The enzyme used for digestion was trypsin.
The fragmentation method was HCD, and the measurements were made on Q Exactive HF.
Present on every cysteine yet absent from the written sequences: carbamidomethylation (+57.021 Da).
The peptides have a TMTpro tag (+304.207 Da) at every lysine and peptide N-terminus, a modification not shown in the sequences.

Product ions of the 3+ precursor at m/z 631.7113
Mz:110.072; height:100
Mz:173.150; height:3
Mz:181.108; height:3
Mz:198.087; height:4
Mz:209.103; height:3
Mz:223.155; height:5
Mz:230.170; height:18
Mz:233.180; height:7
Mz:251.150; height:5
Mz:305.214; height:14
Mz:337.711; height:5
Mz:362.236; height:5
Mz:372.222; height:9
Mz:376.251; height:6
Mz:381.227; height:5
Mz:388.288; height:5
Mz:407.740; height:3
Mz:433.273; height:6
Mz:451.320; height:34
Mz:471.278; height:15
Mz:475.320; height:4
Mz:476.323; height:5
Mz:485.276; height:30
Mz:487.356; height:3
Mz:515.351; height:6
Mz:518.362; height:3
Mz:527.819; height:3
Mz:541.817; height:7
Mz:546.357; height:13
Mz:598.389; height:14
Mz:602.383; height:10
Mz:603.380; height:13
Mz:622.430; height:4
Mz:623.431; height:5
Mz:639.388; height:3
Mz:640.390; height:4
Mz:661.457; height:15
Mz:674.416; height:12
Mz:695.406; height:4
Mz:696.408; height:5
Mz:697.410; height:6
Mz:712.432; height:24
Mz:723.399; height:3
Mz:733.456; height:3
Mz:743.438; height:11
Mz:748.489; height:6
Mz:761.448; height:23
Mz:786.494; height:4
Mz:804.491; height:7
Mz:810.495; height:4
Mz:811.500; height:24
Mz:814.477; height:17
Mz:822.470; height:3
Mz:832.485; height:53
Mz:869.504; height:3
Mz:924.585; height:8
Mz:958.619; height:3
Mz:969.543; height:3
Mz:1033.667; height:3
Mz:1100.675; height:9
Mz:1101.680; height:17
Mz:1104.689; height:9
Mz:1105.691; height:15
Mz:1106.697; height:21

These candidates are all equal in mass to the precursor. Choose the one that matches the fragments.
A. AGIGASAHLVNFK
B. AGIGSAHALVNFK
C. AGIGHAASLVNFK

A, that is, AGIGASAHLVNFK.

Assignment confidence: high, 99%
Peak labels: 110.07 Imm-H, 832.49 b7, 451.32 y1, 485.28 b8²⁺, 811.50 y4, 712.43 y3, 761.45 b6, 814.48 b7-H2O, 305.21 whole tag, 598.39 y2, 546.36 b3, 603.38 b4, 674.42 b5, 743.44 b6-H2O, 924.59 y5, 541.82 b9²⁺, 804.49 a7, 433.27 b2, 376.25 b1, 251.15 int HL, 223.16 int HL-CO, 695.41 y3-NH3, 969.54 b8, 518.36 a3, 209.10 int AH, 181.11 int AH-CO, 733.46 a6